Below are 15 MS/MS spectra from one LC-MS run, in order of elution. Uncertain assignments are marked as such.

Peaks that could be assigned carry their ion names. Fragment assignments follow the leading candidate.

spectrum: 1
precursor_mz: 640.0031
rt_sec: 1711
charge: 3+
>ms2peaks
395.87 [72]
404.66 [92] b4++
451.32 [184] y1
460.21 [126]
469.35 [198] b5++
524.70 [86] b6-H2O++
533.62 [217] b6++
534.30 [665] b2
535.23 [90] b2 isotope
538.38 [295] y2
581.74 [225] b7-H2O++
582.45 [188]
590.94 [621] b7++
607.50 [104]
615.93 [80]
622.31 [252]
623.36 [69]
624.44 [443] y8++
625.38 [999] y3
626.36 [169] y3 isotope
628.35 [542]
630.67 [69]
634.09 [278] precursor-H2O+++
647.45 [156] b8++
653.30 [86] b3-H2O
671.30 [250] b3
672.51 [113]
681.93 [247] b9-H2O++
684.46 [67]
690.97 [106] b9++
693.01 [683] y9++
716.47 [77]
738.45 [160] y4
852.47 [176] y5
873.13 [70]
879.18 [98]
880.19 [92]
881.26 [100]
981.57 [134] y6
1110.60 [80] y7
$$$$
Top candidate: (+304.21)-NN(+0.98)HHEENISSK(+304.21)
Estimated confidence: 60%
Next best: (+304.21)-N(+0.98)NHHEENISSK(+304.21) (confidence 40%)
Observed mass: 1916.987 Da

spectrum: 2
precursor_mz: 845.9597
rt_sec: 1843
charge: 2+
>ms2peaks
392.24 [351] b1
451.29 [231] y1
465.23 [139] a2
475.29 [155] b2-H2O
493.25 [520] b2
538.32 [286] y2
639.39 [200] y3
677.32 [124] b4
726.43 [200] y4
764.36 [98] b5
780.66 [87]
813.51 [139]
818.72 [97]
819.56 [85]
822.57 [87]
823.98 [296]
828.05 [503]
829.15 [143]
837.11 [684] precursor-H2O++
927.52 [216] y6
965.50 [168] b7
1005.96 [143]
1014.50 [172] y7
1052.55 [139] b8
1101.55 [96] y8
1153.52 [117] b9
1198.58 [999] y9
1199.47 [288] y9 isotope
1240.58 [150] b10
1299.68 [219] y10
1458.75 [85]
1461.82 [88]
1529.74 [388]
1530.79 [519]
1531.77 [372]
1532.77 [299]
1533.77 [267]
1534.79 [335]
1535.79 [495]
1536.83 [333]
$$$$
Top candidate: (+304.21)-STPSSSNSTSK(+304.21)
Estimated confidence: 99%
Intensity explained: 54%
Observed mass: 1689.905 Da

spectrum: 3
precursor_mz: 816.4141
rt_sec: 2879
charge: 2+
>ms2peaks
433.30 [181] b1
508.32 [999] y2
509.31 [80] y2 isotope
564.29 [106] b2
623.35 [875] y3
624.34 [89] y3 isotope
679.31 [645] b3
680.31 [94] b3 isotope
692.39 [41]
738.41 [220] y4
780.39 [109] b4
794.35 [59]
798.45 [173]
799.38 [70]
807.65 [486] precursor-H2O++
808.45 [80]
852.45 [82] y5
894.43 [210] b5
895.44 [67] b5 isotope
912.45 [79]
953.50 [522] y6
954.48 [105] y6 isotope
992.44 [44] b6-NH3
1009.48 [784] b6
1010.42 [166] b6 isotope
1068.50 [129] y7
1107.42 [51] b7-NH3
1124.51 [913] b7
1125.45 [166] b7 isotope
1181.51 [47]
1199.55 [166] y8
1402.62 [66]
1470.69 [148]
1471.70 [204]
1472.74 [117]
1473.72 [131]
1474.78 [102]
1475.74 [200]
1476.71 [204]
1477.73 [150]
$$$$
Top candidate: (+304.21)-QMDTNN(+0.98)DGK(+304.21)
Estimated confidence: 99%
Intensity explained: 80%
Observed mass: 1630.814 Da

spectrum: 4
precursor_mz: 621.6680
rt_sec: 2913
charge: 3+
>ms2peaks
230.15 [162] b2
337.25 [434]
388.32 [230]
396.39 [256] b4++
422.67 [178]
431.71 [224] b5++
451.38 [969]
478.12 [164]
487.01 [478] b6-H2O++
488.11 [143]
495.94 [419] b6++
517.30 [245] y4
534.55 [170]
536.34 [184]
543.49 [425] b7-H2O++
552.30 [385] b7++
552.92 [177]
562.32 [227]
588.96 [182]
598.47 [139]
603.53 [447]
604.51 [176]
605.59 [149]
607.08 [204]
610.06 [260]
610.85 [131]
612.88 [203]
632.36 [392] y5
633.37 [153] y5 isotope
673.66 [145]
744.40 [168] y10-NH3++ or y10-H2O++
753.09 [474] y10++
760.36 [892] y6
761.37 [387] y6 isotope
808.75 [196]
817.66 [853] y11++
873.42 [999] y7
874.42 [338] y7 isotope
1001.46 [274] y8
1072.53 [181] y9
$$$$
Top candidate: TQEK(+304.21)AQLQDLNDR
Estimated confidence: 99%
Intensity explained: 60%
Observed mass: 1861.982 Da

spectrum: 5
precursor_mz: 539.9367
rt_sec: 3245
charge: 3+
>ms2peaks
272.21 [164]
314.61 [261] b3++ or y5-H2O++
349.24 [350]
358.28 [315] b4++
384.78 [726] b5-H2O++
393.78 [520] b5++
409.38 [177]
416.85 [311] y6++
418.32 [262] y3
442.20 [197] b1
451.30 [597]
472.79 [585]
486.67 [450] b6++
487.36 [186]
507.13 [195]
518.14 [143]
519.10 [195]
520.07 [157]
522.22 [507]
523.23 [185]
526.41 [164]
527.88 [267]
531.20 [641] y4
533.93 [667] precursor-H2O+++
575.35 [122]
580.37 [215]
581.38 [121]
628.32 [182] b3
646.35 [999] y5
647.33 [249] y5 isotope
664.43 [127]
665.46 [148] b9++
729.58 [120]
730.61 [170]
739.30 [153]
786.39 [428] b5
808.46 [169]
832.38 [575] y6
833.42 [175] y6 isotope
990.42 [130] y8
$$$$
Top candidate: (+304.21)-HGESAWN(+0.98)LENR
Estimated confidence: 98%
Intensity explained: 59%
Observed mass: 1616.788 Da

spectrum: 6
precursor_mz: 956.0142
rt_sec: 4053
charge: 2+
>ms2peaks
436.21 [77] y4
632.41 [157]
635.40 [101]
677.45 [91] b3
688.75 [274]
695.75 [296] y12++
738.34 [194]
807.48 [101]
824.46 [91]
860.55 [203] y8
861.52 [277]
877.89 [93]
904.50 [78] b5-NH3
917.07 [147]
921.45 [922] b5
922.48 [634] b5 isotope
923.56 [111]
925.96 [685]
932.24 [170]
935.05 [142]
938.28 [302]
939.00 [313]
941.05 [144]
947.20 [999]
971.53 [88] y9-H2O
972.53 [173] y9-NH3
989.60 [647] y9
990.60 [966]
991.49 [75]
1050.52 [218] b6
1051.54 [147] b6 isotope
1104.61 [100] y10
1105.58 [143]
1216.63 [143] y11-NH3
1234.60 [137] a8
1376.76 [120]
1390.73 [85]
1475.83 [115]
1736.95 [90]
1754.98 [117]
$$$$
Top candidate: (+304.21)-SEREDEVLLVSSSR as its M+1 isotope
Estimated confidence: 99%
Intensity explained: 40%
Observed mass: 1910.014 Da (M+1 peak)

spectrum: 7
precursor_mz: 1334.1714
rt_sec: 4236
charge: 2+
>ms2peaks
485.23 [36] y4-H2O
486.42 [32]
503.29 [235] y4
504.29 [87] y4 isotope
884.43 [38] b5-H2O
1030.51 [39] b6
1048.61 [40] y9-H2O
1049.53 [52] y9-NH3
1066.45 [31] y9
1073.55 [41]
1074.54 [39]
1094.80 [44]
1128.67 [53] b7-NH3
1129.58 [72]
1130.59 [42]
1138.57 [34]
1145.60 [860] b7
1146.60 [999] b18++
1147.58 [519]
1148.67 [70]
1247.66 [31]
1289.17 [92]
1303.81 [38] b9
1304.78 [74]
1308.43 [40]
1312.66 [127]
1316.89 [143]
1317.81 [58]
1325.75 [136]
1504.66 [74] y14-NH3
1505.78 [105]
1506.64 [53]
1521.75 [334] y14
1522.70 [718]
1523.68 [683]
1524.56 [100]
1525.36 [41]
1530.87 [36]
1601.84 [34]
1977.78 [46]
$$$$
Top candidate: (+304.21)-MVRPNQDGTLIASC(+57.02)SNDQTVR as its M+1 isotope
Estimated confidence: 85%
Next best: none of these (confidence 15%)
Intensity explained: 46%
Observed mass: 2666.328 Da (M+1 peak)

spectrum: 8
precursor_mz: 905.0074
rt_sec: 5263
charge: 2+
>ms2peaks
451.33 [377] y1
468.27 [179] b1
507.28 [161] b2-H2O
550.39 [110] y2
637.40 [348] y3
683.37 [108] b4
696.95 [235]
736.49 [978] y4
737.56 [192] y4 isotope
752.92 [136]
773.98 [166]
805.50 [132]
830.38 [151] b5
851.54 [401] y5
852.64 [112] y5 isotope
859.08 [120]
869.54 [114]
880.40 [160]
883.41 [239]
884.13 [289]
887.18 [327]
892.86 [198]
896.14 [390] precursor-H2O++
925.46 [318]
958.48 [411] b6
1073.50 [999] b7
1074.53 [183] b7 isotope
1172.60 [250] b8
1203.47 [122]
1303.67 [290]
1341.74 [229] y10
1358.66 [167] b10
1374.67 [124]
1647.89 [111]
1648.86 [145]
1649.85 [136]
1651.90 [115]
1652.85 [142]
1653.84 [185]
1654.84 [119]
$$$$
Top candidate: (+304.21)-YGGTFQN(+0.98)VSVK(+304.21)
Estimated confidence: 99%
Intensity explained: 59%
Observed mass: 1808.000 Da

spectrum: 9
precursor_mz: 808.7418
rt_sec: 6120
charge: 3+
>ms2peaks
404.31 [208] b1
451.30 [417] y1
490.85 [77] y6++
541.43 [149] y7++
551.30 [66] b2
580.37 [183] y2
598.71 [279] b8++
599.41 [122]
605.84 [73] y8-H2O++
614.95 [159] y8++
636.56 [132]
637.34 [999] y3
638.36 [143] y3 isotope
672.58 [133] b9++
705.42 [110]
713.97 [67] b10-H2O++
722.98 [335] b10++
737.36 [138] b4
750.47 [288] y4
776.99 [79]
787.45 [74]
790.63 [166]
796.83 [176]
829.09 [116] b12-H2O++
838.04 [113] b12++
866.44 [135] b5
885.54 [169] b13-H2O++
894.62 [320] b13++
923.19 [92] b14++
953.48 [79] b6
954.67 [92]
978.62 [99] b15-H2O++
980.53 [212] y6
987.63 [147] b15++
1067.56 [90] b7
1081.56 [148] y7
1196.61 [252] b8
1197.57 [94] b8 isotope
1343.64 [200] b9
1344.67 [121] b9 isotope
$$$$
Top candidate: (+304.21)-VFGEESNEFTN(+0.98)DLGEK(+304.21)
Estimated confidence: 95%
Intensity explained: 86%
Observed mass: 2423.204 Da

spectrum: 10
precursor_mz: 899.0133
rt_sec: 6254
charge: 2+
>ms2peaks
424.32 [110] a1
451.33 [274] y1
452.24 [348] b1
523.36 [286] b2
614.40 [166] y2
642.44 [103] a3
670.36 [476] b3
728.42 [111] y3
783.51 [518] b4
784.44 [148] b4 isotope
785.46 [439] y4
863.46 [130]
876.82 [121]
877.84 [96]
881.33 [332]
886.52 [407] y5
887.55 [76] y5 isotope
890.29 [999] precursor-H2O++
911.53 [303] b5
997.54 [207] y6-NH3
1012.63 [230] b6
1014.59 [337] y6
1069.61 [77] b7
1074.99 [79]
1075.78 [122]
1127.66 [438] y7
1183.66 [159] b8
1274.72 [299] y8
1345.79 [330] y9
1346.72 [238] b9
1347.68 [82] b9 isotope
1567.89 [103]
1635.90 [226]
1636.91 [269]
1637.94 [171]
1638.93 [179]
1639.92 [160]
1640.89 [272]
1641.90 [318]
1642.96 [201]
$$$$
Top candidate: (+304.21)-FAFLQTGNYK(+304.21)
Estimated confidence: 99%
Intensity explained: 72%
Observed mass: 1796.012 Da

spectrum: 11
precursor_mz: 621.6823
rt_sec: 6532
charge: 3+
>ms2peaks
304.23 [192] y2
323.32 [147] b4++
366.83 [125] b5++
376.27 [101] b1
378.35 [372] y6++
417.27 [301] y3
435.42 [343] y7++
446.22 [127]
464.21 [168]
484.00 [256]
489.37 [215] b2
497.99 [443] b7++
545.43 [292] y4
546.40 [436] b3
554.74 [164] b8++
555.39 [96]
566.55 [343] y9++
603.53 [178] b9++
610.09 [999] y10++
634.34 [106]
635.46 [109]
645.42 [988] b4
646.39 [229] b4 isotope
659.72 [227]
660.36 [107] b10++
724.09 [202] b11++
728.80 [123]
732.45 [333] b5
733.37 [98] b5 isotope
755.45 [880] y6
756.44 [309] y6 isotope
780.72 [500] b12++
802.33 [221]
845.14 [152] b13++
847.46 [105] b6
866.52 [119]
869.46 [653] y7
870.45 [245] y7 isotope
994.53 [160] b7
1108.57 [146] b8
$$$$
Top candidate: (+304.21)-AIGVSN(+0.98)FNPLQIER
Estimated confidence: 95%
Intensity explained: 86%
Observed mass: 1862.025 Da

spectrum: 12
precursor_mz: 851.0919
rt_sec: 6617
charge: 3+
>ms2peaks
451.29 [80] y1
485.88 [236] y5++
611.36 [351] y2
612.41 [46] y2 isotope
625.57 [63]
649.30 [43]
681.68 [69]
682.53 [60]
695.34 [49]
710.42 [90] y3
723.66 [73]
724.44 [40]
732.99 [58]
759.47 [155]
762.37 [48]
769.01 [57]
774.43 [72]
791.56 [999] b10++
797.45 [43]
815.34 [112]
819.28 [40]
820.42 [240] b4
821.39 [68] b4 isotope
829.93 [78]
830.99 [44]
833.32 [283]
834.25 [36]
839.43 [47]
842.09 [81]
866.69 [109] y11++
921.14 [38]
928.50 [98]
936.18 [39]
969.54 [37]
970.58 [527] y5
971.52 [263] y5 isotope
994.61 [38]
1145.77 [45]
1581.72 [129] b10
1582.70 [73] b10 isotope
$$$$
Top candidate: (+304.21)-WN(+0.98)DVPC(+57.02)NYNLPYVC(+57.02)K(+304.21)
Estimated confidence: 60%
Next best: (+304.21)-WNDVPC(+57.02)N(+0.98)YNLPYVC(+57.02)K(+304.21) (confidence 10%); (+304.21)-WNDVPC(+57.02)NYN(+0.98)LPYVC(+57.02)K(+304.21) (confidence 10%); none of these (confidence 20%)
Observed mass: 2550.254 Da

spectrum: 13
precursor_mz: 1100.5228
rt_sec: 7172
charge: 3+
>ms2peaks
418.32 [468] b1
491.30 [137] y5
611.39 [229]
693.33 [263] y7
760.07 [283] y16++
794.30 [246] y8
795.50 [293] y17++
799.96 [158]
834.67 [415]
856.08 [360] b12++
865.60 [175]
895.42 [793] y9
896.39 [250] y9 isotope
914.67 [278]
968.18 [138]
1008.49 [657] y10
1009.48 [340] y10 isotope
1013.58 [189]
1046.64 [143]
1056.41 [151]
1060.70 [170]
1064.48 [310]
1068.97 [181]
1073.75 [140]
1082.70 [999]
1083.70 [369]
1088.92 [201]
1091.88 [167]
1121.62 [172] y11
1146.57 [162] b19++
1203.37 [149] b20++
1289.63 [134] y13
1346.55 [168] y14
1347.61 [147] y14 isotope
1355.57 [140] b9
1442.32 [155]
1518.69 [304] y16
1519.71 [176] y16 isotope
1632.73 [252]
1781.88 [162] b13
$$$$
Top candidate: (+304.21)-LPSVS(+79.97)DENENQLAGDGPALLTTSDGAMGR
Estimated confidence: 45%
Next best: (+304.21)-LPS(+79.97)VSDENENQLAGDGPALLTTSDGAMGR (confidence 40%); none of these (confidence 15%)
Observed mass: 3298.547 Da

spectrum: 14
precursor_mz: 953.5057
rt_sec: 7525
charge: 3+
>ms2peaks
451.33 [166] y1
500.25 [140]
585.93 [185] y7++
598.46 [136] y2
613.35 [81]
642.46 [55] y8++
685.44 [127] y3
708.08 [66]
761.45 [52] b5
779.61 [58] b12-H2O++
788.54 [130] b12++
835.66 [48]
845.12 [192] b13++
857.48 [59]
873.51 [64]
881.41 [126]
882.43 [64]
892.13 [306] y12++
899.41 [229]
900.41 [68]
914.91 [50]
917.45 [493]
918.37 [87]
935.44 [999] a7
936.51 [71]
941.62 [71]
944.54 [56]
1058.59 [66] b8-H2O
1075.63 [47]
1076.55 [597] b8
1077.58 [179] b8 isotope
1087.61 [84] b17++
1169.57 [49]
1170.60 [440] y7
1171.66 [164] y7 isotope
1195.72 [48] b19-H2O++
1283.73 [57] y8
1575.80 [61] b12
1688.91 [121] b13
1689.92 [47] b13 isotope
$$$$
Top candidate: (+304.21)-IQSGADSLPC(+57.02)LELPC(+57.02)DLSFK(+304.21)
Estimated confidence: 90%
Intensity explained: 70%
Observed mass: 2857.495 Da

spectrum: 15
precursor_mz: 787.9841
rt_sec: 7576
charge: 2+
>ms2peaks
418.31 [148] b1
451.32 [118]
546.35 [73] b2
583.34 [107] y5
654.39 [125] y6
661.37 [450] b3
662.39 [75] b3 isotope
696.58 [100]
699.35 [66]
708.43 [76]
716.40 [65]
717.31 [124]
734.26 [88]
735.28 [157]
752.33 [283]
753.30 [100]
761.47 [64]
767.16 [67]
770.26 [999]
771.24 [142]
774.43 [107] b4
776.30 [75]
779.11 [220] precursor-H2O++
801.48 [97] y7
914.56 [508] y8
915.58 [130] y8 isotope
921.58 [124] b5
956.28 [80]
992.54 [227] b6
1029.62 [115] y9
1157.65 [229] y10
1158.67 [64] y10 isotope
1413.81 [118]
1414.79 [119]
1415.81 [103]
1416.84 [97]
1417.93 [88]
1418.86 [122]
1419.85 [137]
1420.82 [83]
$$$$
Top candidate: (+304.21)-LQDLFAPLVVR
Estimated confidence: 99%
Intensity explained: 45%
Observed mass: 1573.954 Da

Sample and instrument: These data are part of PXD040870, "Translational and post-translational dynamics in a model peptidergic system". The sample was prepared from Rattus norvegicus. The sample: strain: Sprague Dawley; material: supraoptic nucleus (neuronal cell bodies); group: treatments mixed within TMT plex: control and 48 h water deprivation; fraction: 12. Enzymatic digestion was performed using trypsin. Mass spectrometer Orbitrap Fusion Lumos, fragmentation CID. Fragment tolerance: 0.5 m/z.